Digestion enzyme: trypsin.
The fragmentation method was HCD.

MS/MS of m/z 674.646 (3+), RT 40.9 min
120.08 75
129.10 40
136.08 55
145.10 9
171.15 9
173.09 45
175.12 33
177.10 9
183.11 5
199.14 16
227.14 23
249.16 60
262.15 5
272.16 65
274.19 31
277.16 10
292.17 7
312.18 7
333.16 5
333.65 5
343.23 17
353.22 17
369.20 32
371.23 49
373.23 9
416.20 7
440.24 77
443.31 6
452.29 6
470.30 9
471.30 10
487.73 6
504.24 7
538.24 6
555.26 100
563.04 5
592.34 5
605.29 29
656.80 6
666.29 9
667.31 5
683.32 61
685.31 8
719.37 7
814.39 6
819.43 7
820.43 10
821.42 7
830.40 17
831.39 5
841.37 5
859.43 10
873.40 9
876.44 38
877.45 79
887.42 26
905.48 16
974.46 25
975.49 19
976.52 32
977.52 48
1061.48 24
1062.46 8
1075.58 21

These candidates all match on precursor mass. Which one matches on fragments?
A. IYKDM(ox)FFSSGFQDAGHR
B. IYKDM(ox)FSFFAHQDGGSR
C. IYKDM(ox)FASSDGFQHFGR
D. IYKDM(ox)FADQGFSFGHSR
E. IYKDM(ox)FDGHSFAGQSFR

A = IYKDM(ox)FFSSGFQDAGHR. Number of matched b and y ions: 15 for A, 8 for B, 5 for C, 6 for D and 5 for E.

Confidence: near certain, 99%
Ion assignments: 555.26 y5; 440.24 y4; 120.08 immonium F; 683.32 y6; 249.16 a2; 136.08 immonium Y; 175.12 y1; 369.20 y3; 887.42 y8; 974.46 y9; 1061.48 y10; 830.40 y7; 277.16 b2; 666.29 y6-NH3; 873.40 y15 2+; 292.17 YK internal; 312.18 y2; 538.24 y5-NH3; 487.73 y9 2+; 814.39 b6; 333.16 y6-H2O 2+; 667.31 b5; 333.65 y6-NH3 2+